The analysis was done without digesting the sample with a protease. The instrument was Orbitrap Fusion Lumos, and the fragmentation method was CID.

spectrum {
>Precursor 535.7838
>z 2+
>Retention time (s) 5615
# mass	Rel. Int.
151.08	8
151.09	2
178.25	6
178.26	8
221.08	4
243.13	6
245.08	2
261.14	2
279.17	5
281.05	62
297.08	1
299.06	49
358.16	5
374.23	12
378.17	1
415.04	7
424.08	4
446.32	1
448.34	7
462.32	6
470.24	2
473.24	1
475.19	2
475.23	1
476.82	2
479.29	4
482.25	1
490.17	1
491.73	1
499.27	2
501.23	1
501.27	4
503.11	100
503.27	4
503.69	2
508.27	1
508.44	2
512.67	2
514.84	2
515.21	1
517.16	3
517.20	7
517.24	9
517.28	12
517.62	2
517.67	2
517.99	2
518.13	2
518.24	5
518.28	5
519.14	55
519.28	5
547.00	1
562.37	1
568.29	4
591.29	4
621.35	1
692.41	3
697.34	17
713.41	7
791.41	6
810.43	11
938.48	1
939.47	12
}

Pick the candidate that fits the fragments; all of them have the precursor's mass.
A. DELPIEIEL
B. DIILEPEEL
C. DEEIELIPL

A fits best. Matched b and y ions: 10 for A, 3 for B and 2 for C.

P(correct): 99%
Marked peaks:
| m/z | ion |
|---|---|
| 243.13 | y2-H2O |
| 245.08 | b2 |
| 261.14 | y2 |
| 358.16 | b3 |
| 374.23 | y3 |
| 503.27 | y4 |
| 568.29 | b5 |
| 697.34 | b6 |
| 713.41 | y6 |
| 810.43 | b7 |
| 939.47 | b8 |